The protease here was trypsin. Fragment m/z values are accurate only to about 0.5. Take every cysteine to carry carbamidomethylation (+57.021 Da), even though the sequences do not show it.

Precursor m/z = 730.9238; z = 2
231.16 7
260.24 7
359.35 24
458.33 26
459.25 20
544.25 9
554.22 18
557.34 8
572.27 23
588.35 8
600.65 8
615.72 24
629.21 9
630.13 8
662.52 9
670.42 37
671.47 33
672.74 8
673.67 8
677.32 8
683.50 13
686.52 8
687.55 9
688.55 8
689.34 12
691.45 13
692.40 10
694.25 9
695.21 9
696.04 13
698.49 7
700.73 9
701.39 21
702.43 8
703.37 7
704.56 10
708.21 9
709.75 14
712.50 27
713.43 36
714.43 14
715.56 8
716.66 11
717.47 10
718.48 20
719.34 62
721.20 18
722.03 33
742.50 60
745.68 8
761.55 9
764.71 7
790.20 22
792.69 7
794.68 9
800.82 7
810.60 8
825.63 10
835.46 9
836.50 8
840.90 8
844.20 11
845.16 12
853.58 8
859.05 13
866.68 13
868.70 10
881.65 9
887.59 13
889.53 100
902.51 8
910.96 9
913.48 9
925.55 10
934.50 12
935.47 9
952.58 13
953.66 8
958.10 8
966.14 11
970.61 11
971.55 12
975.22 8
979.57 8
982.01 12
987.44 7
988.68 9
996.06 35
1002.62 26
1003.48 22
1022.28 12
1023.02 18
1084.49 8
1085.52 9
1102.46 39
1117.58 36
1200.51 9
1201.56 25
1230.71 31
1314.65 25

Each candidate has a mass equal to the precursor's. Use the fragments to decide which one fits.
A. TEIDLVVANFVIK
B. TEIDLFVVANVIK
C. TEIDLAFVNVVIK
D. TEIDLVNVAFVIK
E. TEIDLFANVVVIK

Option E, TEIDLFANVVVIK. Number of matched b and y ions: 16 for A, 17 for B, 17 for C, 15 for D and 20 for E.

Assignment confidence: 99%
Identified fragments:
260.24	y2
359.35	y3
458.33	y4
557.34	y5
671.47	y6
742.50	y7
889.53	y8
1002.62	y9
1117.58	y10
1230.71	y11
231.16	b2
572.27	b5
719.34	b6
1102.46	b10
1201.56	b11
1314.65	b12
554.22	b5-H2O
701.39	b6-H2O
1084.49	b10-H2O
1085.52	b10-NH3
544.25	a5
722.03	precursor-H2O++
702.43	b6-H2O M+1